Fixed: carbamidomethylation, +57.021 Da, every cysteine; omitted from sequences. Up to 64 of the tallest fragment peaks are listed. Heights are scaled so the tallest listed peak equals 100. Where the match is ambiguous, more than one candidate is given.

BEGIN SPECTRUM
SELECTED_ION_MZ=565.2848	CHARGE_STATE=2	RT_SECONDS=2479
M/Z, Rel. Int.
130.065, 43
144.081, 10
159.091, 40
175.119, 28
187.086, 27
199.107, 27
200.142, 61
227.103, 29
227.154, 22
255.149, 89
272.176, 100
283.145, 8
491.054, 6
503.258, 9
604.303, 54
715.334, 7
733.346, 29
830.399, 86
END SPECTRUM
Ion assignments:
* 175.119 = y1
* 503.258 = y4
* 604.303 = y5
* 733.346 = y6
* 830.399 = y7
* 715.334 = y6-H2O
* 272.176 = a2
* 199.107 = int(PE-CO)
* 227.103 = int(PE)
* 159.091 = imm. W
Proposed peptide: WLPETAQER, 0.99
Modified residues: none; Molecular formula: C50H76N14O16; Monoisotopic mass: 1128.5564 Da; Intensity explained: 61%; Cleavages seen: 5 of 8; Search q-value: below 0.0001; Observed mass: 1128.555 Da

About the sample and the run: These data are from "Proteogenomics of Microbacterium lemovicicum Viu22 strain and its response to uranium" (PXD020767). The analysed material came from Microbacterium sp. LEw-1055. Experimental condition: strain: Viu22. The proteins had been digested by trypsin. The experiment used Q Exactive HF as its mass spectrometer.